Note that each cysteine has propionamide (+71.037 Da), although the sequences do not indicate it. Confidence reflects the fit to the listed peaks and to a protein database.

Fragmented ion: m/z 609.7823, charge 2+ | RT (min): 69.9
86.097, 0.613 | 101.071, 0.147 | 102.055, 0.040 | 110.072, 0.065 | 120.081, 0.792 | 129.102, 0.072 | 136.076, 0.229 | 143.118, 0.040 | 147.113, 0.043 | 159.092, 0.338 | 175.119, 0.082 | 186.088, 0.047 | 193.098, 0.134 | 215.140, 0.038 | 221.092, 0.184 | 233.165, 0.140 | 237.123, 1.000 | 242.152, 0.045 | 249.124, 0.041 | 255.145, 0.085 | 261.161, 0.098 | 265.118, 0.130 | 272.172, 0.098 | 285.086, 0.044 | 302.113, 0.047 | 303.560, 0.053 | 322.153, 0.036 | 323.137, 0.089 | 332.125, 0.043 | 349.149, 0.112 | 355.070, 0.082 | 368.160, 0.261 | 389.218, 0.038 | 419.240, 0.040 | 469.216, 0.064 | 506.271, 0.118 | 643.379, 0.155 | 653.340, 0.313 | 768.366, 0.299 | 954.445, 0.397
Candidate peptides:
1. TYWDFSFPR, 99%
Chemical formula: C60H75N13O15
Calculated monoisotopic mass: 1217.5506 Da
Share of listed intensity explained: 60%
Bond coverage: 7 of 8
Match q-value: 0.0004
Protein: UDP-glucuronosyltransferase (LOC100140261, A0AAA9RS26)
Position in protein: 263-271
Taxon: Bos taurus
Identified fragments: 175.119 y_1 | 272.172 y_2 | 419.240 y_3 | 506.271 y_4 | 653.340 y_5 | 768.366 y_6 | 954.445 y_7 | 265.118 b_2 | 255.145 y_2-NH3 | 469.216 y_7-NH3^2 | 237.123 a_2 | 302.113 internal WD | 120.081 imm F | 136.076 imm Y | 159.092 imm W

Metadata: The sample was taken from Bos taurus. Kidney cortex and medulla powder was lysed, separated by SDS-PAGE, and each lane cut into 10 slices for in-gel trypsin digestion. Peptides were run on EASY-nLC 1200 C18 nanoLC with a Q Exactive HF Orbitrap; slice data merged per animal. Recorded for this sample: strain: German Holstein; material: kidney cortex and medulla; medium: total mixed ration, 15% crude protein. Proteolysis: trypsin. These spectra were measured on Q Exactive HF.